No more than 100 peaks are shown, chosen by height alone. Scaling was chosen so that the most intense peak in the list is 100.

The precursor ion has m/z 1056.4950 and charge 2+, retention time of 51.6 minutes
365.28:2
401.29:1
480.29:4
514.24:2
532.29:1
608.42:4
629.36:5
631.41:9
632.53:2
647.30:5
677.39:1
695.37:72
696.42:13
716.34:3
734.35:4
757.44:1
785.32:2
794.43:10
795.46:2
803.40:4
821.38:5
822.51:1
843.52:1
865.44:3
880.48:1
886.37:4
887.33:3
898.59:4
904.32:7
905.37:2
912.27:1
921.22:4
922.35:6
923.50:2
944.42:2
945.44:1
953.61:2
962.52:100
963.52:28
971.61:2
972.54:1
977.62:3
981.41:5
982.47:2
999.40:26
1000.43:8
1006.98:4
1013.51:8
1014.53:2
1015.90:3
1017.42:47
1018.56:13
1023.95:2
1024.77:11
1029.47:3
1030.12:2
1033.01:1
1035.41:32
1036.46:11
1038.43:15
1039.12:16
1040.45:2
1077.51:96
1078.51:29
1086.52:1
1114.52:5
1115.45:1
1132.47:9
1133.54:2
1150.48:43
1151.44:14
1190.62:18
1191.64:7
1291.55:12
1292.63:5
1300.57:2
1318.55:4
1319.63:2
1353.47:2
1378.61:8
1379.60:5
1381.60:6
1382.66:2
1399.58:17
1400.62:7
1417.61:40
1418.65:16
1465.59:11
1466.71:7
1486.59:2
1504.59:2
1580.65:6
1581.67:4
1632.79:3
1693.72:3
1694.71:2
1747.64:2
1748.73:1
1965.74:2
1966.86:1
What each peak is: 480.29 [y4], 608.42 [y5], 629.36 [b6-H2O], 647.30 [b6], 695.37 [y6], 696.42 [y6 iso1], 716.34 [b7-H2O], 734.35 [b7], 794.43 [y7], 795.46 [y7 iso1], 803.40 [b8-H2O], 821.38 [b8], 822.51 [b8 iso1], 865.44 [y8], 904.32 [b9-H2O], 905.37 [b9-H2O iso1], 922.35 [b9], 923.50 [b9 iso1], 944.42 [y9-H2O], 962.52 [y9], 963.52 [y9 iso1], 977.62 [y18++], 1017.42 [b10-H2O], 1018.56 [b10-H2O iso1], 1035.41 [b10], 1036.46 [b10 iso1], 1077.51 [y10], 1078.51 [y10 iso1], 1132.47 [b11-H2O], 1133.54 [b11-H2O iso1], 1150.48 [b11], 1151.44 [b11 iso1], 1190.62 [y11], 1191.64 [y11 iso1], 1291.55 [y12], 1292.63 [y12 iso1], 1318.55 [b13], 1319.63 [b13 iso1], 1378.61 [y13], 1379.60 [y13 iso1], 1399.58 [b14-H2O], 1400.62 [b14-H2O iso1], 1417.61 [b14], 1418.65 [b14 iso1], 1465.59 [y14], 1466.71 [y14 iso1], 1504.59 [b15], 1580.65 [y15], 1581.67 [y15 iso1], 1632.79 [b16], 1693.72 [y16], 1694.71 [y16 iso1], 1747.64 [b17], 1748.73 [b17 iso1], 1965.74 [b19], 1966.86 [b19 iso1]
Sequence: GTIM[+15.9949]LDSSTIDPAVSQDM[+15.9949]AK
ID confidence: confident, 99%
Modifications: oxidation on M4 and oxidation on M18
Formula: C86H146N22O35S2
Monoisotopic mass: 2110.9762 Da
Mass error: -0.4 ppm
Explained intensity: 81%
Bonds covered: 16 of 19
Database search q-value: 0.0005
Observed mass: 2110.975 Da
Order not fixed by the main ion series: G1-T2, I3-M4, M18-A19

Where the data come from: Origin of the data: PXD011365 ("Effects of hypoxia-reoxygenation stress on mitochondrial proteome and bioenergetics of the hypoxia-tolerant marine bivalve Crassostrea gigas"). Organism: Magallana gigas. Sample conditions: material: gill mitochondria. Protein digestion was performed with trypsin. Precursors were fragmented using CID. Fragment tolerance: 0.5 m/z.